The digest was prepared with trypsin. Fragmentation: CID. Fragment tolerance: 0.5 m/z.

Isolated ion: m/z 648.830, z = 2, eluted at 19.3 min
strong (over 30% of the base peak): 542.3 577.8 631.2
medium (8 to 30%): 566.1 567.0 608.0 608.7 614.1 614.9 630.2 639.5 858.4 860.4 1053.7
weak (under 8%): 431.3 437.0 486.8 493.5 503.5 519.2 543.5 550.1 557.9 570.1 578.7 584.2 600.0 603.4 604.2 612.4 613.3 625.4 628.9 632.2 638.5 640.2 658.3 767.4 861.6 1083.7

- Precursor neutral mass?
  By the relation M = (m/z − 1.00728) × 2, M is 1295.645 Da.

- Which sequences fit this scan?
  {"AAAPGAAEGATGQPK": 0.99}

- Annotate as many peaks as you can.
  y12++ = 542.3 | y13++ = 577.8 | b8 = 639.5 | y7 = 658.3 | b10 = 767.4 | y9 = 858.4 | b13 = 1053.7 | y12 = 1083.7

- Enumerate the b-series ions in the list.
  b8, b10 and b13.

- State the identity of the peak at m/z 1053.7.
  Assignment for m/z 1053.7: b13, i.e. the first 13 residues (AAAPGAAEGATGQ), charge 1+.